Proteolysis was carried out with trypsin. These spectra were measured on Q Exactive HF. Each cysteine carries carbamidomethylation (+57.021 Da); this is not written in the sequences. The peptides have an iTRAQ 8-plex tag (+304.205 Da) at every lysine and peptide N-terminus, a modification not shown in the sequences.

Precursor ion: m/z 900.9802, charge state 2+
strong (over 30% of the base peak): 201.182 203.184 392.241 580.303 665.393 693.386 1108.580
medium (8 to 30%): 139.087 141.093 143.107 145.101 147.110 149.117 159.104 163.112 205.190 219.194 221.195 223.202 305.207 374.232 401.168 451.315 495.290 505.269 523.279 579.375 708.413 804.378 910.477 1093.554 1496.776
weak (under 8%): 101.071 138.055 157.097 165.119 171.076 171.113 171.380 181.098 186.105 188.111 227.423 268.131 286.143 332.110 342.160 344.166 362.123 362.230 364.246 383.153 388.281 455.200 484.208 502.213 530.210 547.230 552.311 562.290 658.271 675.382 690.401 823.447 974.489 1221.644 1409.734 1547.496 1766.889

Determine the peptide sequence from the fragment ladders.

Given a precursor m/z of 900.9802 and a charge of 2+, the neutral mass equals 1799.946 Da.

y ions: C-terminus first, starting mass water plus a proton (19.018):
y1 451.315: +432.297 = K(+304.21)
y2 579.375: +128.060 = Q
y3 708.413: +129.038 = E
y4 823.447: +115.034 = D
y5 910.477: +87.030 = S
y7 1108.580: +198.103 = a gap (could be P + T, in either order)
y? 1409.734: +301.154 = an open gap
MH+ exceeds the last y ion by 391.22, corresponding to S with the terminal +304.21

b-ion series, N-terminus onward, starting at 1.007 (a proton):
b1 392.241: +391.234 = S with the terminal +304.21
b2 523.279: +131.038 = M
b3 580.303: +57.024 = G
b4 693.386: +113.083 = L/I
b? 1093.554: +400.168 = an open gap
From: last b ion; to: whole peptide (MH+ - H2O); difference: 689.39 = an open gap

Reading, N- to C-terminus: SMGL<198.103>SDEQK (unresolved stretches are given as masses). Each L may be isoleucine.

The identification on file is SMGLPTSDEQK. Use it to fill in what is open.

The gap of 198.103 is PT, calculated 198.100.
Its calculated mass is 1799.955 Da, and the precursor gives 1799.946.

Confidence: 99%
Annotation:
580.303  b3
693.386  b4
665.393  a4
392.241  b1
1108.580  y7
451.315  y1
523.279  b2
708.413  y3
505.269  b2-H2O
1093.554  b8
495.290  a2
579.375  y2
910.477  y5
530.210  int(PTSDE)
823.447  y4
364.246  a1
562.290  b3-H2O
690.401  y3-H2O
675.382  b4-H2O
552.311  a3
101.071  imm. Q
1221.644  y8
1409.734  y10
171.113  int(GL)
332.110  int(SDE)